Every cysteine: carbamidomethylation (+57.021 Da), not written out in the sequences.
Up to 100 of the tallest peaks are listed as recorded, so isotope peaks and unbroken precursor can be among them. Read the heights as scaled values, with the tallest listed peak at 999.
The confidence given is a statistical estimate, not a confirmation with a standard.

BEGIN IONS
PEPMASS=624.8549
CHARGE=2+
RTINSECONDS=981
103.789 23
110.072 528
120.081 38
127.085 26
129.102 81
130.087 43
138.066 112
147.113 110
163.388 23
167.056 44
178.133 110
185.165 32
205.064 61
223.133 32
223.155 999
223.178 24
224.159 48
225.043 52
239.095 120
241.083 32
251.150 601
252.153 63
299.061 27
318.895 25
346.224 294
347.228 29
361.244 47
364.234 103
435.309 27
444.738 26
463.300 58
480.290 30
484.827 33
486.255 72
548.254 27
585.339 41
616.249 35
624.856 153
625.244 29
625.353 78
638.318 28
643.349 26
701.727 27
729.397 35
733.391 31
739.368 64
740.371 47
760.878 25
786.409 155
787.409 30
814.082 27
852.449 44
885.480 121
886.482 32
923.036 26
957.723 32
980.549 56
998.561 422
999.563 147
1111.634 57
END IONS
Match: HILVGSGSHTLK - 99%
Precursor error: -2.7 ppm
Backbone bonds with an ion: 6 of 11
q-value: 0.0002
From protein: Transferrin receptor protein 1 (tfr1a, A0A1S3QWQ7)
Position in protein: 710-721
Protein's organism: Salmo salar
Observed mass: 1247.695 Da
Peak annotations:
| m/z | ion |
|---|---|
| 110.072 | imm H |
| 129.102 | y1-H2O+ |
| 130.087 | y1-NH3+ |
| 147.113 | y1+ |
| 223.155 | a2+ |
| 224.159 | a2+ M+1 |
| 251.150 | b2+ |
| 252.153 | b2+ M+1 |
| 346.224 | b3-H2O+ |
| 347.228 | b3-H2O+ M+1 |
| 361.244 | y3+ |
| 364.234 | b3+ |
| 435.309 | a4+ |
| 444.738 | b9++ |
| 463.300 | b4+ |
| 480.290 | y4-H2O+ |
| 486.255 | b10-H2O++ |
| 585.339 | y5+ |
| 624.856 | precursor++ |
| 625.353 | precursor++ M+1 |
| 733.391 | b8-H2O+ |
| 786.409 | y8+ |
| 787.409 | y8+ M+1 |
| 885.480 | y9+ |
| 886.482 | y9+ M+1 |
| 980.549 | y10-H2O+ |
| 998.561 | y10+ |
| 999.563 | y10+ M+1 |

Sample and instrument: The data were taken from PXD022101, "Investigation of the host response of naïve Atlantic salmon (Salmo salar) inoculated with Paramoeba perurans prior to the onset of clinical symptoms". This sample is of Salmo salar origin. Recorded for this sample: material: blood serum. Proteins were cut into peptides with trypsin. The fragmentation method was HCD, and the measurements were made on Q Exactive.